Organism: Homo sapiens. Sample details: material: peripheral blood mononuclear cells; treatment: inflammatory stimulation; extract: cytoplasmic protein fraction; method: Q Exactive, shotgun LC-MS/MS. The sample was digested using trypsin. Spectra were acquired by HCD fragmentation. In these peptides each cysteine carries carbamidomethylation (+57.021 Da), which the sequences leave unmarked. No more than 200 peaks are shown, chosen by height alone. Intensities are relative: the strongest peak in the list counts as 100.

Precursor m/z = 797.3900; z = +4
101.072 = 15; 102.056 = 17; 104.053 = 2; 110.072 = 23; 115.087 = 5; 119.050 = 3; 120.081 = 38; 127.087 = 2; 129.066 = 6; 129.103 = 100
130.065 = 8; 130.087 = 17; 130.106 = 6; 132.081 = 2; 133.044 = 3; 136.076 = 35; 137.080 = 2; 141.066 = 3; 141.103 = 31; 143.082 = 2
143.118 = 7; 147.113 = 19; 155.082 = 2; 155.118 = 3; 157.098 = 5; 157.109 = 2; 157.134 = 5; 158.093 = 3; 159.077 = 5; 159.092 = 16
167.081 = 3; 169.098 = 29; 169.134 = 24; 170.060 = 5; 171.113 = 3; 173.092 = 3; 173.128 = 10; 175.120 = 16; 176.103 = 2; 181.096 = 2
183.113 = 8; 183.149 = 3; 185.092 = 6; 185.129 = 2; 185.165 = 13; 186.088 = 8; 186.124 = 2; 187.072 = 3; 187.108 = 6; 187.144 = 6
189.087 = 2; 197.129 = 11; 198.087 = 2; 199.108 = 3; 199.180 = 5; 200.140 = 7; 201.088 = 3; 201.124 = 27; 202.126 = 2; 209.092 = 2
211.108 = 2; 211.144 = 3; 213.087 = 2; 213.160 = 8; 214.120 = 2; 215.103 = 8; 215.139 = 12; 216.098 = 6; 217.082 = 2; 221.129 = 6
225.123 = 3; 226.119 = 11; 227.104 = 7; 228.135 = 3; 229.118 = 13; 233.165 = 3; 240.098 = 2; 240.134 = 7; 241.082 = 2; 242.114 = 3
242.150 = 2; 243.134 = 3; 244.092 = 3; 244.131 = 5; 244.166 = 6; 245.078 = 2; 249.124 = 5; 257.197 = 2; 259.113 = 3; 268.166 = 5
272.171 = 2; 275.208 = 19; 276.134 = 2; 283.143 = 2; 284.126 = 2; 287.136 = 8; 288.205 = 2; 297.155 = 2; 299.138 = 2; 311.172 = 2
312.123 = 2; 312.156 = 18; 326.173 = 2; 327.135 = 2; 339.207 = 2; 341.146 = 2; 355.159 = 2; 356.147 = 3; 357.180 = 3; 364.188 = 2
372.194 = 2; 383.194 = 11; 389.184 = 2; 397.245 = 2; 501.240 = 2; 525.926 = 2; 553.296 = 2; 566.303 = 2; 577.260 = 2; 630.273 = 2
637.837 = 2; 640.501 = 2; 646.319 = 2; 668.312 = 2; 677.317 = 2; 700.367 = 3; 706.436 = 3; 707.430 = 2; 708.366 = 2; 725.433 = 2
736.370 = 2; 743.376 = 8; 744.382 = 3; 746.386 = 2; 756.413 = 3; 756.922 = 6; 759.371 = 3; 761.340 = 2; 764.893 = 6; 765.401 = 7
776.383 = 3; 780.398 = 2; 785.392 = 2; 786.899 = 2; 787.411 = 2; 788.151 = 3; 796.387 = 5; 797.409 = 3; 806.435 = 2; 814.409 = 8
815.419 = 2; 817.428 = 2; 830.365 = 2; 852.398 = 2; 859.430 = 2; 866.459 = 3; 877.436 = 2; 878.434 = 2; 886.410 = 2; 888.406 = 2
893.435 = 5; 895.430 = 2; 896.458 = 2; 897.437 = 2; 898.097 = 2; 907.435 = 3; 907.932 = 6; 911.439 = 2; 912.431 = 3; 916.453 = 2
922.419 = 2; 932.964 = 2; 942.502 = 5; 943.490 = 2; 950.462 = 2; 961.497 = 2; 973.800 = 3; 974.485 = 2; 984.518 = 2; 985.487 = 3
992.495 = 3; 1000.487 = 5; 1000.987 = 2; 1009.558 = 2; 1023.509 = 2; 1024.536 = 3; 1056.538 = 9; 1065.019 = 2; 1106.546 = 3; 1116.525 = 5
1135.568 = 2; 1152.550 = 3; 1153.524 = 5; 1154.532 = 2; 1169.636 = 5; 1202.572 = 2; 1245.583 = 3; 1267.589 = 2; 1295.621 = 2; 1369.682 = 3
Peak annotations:
- 147.11: y1 +K
- 275.21: y2 +K
- 553.30: y4 +YD
- 700.37: y5 +F
- 814.41: y6 +N
- 942.50: y7 +K
- 1056.54: y8 +N
- 1169.64: y9 +L
- 907.44: y15++
- 1000.49: y16++ +W
- 1202.57: y19++ +FEK
- 897.44: y22+++ +TGQ
- 169.10: b2 +AP
- 268.17: b3 +V
- 383.19: b4 +D
- 129.10: y1-H2O
- 130.09: y1-NH3
- 257.20: y2-H2O
- 187.11: y3-NH3++
- 141.10: a2
- 287.14: internal TGQ
- 312.16: internal PVD
- 357.18: internal ELN
- 101.07: immonium Q
- 102.06: immonium E
- 120.08: immonium F
- 136.08: immonium Y
- 159.09: immonium W
- 130.11: y1-H2O iso1
- 137.08: immonium Y iso1
- 815.42: y6 iso1
- 907.93: y15++ iso1
- 1000.99: y16++ iso1
Best hit: APVDITGQFEKWGEEEAELNKNFYDKK via the M+1 peak (good); else APVDITGQ(deam)FEKWGEEEAELNKNFYDKK (speculative)
Deamidation and a 13C precursor both add about 1 Da.
Theoretical neutral mass: 3184.5353 Da; Protein match: Cysteine--tRNA ligase, cytoplasmic (CARS1, P49589); Precursor neutral mass: 3185.531 Da (M+1 peak); Order taken from the database: A1-P2, T6-Q8, F9-K11, G13-E18, Y24-D25